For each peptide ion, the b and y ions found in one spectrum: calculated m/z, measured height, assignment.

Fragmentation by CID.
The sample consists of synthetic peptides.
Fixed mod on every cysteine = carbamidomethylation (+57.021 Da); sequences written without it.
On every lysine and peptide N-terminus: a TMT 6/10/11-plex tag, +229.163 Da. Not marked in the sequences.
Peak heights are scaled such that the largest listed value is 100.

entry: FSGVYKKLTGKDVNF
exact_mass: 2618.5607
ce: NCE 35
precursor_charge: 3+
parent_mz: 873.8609
mass_to_charge: [1122.636, 749.473, 856.539, 806.016, 851.482, 1000.611, 1009.552, 1078.656, 783.424, 908.504, 620.361, 740.450, 919.079, 1140.682, 377.239, 570.845, 1121.193, 464.271, 521.292, 1050.145]
RelativeIntensity: [100, 93, 57, 50, 43, 43, 43, 36, 29, 29, 21, 21, 21, 21, 14, 14, 14, 7, 7, 7]
ion: ["y8", "b7++", "b9++", "b8++", "y5", "y11++", "y7", "y13++", "b5", "y6", "b4", "y9++", "y10++", "b6", "b1", "b6++", "b12++", "b2", "b3", "y12++"]

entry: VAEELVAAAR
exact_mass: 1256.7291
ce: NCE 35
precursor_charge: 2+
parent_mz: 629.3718
mass_to_charge: [929.505, 771.445, 658.361, 870.513, 600.383, 329.239, 529.318, 729.425, 941.551, 1012.588, 858.468, 1083.625, 400.276, 487.299, 300.695, 388.230, 317.193, 246.156]
RelativeIntensity: [100, 56, 44, 38, 37, 35, 34, 33, 33, 28, 25, 24, 16, 9, 8, 8, 2, 1]
ion: ["y9", "b5", "b4", "b6", "y6", "b1", "b3", "y7", "b7", "b8", "y8", "b9", "b2", "y5", "y6++", "y4", "y3", "y2"]

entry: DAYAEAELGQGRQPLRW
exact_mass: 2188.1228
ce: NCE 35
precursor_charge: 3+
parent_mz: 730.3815
mass_to_charge: [705.884, 922.974, 979.457, 779.377, 605.844, 809.905, 850.414, 571.335, 650.335, 914.973, 579.298, 887.455, 345.197, 745.875, 699.394, 805.924, 416.234, 858.431, 1092.541, 1149.562]
RelativeIntensity: [100, 95, 89, 79, 74, 47, 37, 32, 32, 32, 26, 26, 21, 21, 16, 16, 11, 11, 11, 5]
ion: ["y12++", "y16++", "b7", "b5", "y10++", "b13++", "b6", "y4", "b4", "b15++", "b3", "y15++", "b1", "b12++", "y5", "y14++", "b2", "b14++", "b8", "b9"]

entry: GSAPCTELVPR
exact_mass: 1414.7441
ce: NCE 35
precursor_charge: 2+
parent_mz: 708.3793
mass_to_charge: [932.435, 971.498, 484.324, 1144.587, 445.261, 1045.519, 374.224, 272.172, 1042.535, 1129.567, 803.392, 287.192, 613.367, 371.240, 486.253, 702.344, 1241.640, 357.711, 565.287, 714.414, 874.445]
RelativeIntensity: [100, 100, 83, 66, 60, 49, 34, 23, 23, 17, 11, 9, 9, 6, 6, 6, 6, 3, 3, 3, 3]
ion: ["b7", "y8", "y4", "b9", "b3", "b8", "b2", "y2", "y9", "y10", "b6", "b1", "y5", "y3", "y8++", "b5", "b10", "y6++", "y10++", "y6", "y7"]

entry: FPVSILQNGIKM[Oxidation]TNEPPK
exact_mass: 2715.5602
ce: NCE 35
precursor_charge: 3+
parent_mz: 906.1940
mass_to_charge: [1074.100, 570.381, 1171.153, 376.276, 828.516, 377.239, 886.560, 473.328, 851.982, 972.553, 1009.579, 573.360, 660.392, 773.476, 794.960, 813.467, 1014.619, 1072.611]
RelativeIntensity: [100, 82, 82, 45, 45, 36, 36, 18, 18, 18, 18, 9, 9, 9, 9, 9, 9, 9]
ion: ["b15++", "y3", "b17++", "y1", "b11++", "b1", "b6", "y2", "y11++", "y13++", "b14++", "b3", "b4", "b5", "y10++", "y5", "b7", "y15++"]

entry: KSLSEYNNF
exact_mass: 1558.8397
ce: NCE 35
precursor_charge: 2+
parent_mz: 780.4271
mass_to_charge: [697.888, 640.866, 502.313, 583.845, 1003.619, 587.428, 1166.682, 674.460, 874.576, 1280.725, 394.172, 437.792, 787.544]
RelativeIntensity: [100, 24, 12, 10, 6, 5, 5, 3, 3, 3, 2, 2, 2]
ion: ["b8++", "b7++", "b5++", "b6++", "b5", "b1", "b6", "b2", "b4", "b7", "y3", "b4++", "b3"]

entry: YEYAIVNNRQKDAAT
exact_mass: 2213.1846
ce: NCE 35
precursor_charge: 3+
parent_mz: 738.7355
mass_to_charge: [756.377, 869.461, 522.276, 846.965, 968.529, 685.339, 862.483, 911.486, 393.234, 676.862, 765.433, 1012.552]
RelativeIntensity: [100, 100, 67, 67, 67, 50, 50, 50, 33, 33, 33, 17]
ion: ["b4", "b5", "b2", "y13++", "b6", "b3", "y6", "y14++", "b1", "b9++", "y12++", "b13++"]

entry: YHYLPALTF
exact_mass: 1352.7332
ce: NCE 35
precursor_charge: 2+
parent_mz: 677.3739
mass_to_charge: [806.440, 487.768, 544.311, 548.308, 594.834, 530.292, 1087.614, 403.724, 693.356, 974.530, 452.250, 267.134, 661.392, 380.218, 393.234]
RelativeIntensity: [100, 64, 52, 43, 35, 28, 11, 9, 9, 9, 7, 4, 4, 2, 1]
ion: ["b4", "b6++", "b7++", "y5", "b8++", "b2", "b7", "b4++", "b3", "b6", "b5++", "y2", "y6", "y3", "b1"]